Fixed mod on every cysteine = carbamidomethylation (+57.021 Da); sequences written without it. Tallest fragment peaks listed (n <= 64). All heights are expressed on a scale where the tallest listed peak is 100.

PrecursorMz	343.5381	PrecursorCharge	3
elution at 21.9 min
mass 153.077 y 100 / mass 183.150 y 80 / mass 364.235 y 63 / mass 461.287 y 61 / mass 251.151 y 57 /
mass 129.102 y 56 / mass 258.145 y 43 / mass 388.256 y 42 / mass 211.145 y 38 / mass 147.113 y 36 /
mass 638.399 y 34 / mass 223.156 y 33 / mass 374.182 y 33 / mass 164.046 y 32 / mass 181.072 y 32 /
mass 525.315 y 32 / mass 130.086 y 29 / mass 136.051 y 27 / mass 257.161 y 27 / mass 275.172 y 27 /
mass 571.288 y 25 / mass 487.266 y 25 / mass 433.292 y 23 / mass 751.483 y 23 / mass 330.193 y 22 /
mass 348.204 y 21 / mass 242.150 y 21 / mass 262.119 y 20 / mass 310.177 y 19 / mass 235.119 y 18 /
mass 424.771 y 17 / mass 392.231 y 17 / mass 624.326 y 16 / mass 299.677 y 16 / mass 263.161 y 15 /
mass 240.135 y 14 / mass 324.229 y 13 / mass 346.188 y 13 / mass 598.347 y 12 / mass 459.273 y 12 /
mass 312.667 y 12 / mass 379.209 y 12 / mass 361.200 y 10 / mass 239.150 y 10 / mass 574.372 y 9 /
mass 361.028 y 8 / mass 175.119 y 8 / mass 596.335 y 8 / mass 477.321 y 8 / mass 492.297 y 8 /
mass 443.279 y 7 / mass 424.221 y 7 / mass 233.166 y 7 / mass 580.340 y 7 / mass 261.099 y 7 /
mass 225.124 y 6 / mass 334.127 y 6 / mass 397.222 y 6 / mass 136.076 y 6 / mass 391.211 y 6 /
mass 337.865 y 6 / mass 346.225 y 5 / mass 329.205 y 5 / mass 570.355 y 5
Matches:
#1 [Carbamyl]-HPLLHIQK - 99%
Modifications: carbamylation on the N-terminus
Calculated mass: 1027.5927 Da
Mass error: -0.2 ppm
From protein: Endoplasmic reticulum resident protein 44 (ERP44, Q9BS26)
Species: Homo sapiens
Ions assigned: 129.102 y1-18, 130.086 y1-17, 147.113 y1, 153.077 a1, 181.072 b1, 257.161 y2-18, 258.145 y2-17, 263.161 y4^2, 275.172 y2, 324.229 PLL internal, 337.865 precursor-17^3, 364.235 LLH internal, 379.209 HIQ internal, 388.256 y3, 391.211 b3, 424.771 y7^2, 461.287 PLLH internal, 477.321 LLHI internal, 492.297 LHIQ internal, 525.315 y4, 574.372 PLLHI internal, 638.399 y5, 751.483 y6

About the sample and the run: The sample derives from Homo sapiens. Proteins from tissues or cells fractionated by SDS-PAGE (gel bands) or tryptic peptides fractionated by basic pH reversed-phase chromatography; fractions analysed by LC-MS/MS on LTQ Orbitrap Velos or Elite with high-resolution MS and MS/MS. Proteins were cut into peptides with trypsin. Fragmented using HCD.